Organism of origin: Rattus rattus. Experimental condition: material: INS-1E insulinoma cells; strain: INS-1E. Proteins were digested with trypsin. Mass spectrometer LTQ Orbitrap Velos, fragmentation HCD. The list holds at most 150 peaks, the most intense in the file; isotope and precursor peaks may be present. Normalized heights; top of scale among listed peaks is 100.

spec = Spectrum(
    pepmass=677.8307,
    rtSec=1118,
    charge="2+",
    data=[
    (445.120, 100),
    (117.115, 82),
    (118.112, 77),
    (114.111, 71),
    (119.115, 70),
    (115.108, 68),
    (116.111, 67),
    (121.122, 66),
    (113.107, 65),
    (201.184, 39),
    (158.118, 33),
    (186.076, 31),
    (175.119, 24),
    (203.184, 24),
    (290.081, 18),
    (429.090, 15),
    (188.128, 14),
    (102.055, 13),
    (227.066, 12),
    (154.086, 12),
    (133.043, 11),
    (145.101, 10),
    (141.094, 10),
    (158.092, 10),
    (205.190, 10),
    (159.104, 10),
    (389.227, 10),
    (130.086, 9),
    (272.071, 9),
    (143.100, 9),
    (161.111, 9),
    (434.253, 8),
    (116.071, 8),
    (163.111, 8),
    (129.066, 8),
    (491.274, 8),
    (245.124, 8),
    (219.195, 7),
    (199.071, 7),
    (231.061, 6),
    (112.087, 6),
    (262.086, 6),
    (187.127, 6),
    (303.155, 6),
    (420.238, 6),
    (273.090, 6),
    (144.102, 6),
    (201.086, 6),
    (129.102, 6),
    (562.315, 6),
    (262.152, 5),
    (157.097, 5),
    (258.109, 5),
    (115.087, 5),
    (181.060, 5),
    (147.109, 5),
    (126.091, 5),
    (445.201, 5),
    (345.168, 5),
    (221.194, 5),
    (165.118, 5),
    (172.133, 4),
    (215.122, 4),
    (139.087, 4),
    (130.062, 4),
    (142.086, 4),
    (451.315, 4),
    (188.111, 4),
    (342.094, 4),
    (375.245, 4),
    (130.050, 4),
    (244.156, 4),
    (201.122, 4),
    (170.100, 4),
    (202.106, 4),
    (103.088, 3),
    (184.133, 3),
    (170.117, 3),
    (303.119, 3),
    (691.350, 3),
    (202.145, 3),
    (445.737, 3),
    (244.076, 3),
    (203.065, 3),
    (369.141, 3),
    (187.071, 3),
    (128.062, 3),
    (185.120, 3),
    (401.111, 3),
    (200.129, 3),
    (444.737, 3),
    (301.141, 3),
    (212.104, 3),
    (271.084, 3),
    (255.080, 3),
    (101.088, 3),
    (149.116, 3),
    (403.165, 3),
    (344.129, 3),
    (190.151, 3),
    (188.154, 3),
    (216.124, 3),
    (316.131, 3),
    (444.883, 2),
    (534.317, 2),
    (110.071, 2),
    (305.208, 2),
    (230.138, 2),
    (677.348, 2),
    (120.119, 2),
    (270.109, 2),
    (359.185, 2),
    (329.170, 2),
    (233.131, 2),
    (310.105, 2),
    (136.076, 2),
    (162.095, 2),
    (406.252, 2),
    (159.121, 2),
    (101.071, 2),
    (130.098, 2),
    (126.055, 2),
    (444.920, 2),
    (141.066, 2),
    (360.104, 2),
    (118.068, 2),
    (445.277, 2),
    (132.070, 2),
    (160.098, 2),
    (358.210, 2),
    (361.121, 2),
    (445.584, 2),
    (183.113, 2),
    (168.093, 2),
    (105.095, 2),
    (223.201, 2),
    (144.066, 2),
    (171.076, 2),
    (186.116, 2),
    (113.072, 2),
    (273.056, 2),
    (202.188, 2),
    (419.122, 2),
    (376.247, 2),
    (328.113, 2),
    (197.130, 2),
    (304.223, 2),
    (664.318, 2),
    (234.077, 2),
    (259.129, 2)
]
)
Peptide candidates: {"(itraq8)-EGAEC(cam)ELSR": "90%"}
PTMs: an iTRAQ 8-plex tag on the N-terminus and carbamidomethylation on C5
Molecular formula: C47[13C]7H91N16[15N]O21S
Calculated mass: 1353.6501 Da
Mass error: -2.4 ppm
Explained intensity: 49%
Bond coverage: 7 of 8
Protein: Stromal interaction molecule 2 (Stim2, A0A8I6A6S4)
Residues: 375-383
Labelled peaks: {"175.119": "y1 +R", "262.152": "y2 +S", "375.245": "y3 +L", "664.318": "y5 +C(cam)E", "434.253": "b1 +(itraq8)-E", "491.274": "b2 +G", "562.315": "b3 +A", "691.350": "b4 +E", "158.092": "y1-NH3", "245.124": "y2-NH3", "358.210": "y3-NH3", "406.252": "a1", "534.317": "a3", "102.055": "Imm-E", "112.087": "Imm-R-NH3", "133.043": "Imm-C(cam)", "305.208": "intact tag", "113.107": "tag reporter", "114.111": "tag reporter", "115.108": "tag reporter", "116.111": "tag reporter", "117.115": "tag reporter", "118.112": "tag reporter", "119.115": "tag reporter", "120.119": "tag reporter", "121.122": "tag reporter", "376.247": "y3 M+1"}